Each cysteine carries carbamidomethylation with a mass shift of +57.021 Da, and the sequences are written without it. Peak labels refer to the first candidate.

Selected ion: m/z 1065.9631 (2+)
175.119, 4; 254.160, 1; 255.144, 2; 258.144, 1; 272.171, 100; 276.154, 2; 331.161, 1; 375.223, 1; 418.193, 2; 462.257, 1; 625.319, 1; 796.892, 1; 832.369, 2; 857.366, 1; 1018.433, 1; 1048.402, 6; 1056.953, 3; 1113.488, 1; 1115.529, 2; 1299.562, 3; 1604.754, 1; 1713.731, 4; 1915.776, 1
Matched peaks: [(276.154, "y2"), (375.223, "y3"), (462.257, "y4"), (625.319, "y5"), (1113.488, "y9"), (1299.562, "y11"), (1713.731, "y15"), (857.366, "y15^2+"), (1915.776, "y17"), (331.161, "b3"), (418.193, "b4"), (832.369, "b8"), (1018.433, "b10"), (258.144, "y2-H2O"), (1056.953, "parent-H2O^2+")]
Top hit: SKDSPSTEGETEEEYSVEK (confident)
Chemical formula: C87H135N21O41
Calculated mass: 2129.9124 Da
Precursor mass error: -0.4 ppm
Organism: Nasonia vitripennis
Measured neutral mass: 2129.912 Da
Order not shown by the fragments: S1-K2, P5-E8, G9-E10, T11-E14, E18-K19

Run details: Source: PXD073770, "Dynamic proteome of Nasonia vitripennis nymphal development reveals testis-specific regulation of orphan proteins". The biological source of the sample is Nasonia vitripennis. The digesting enzyme was trypsin. Run on Q Exactive HF.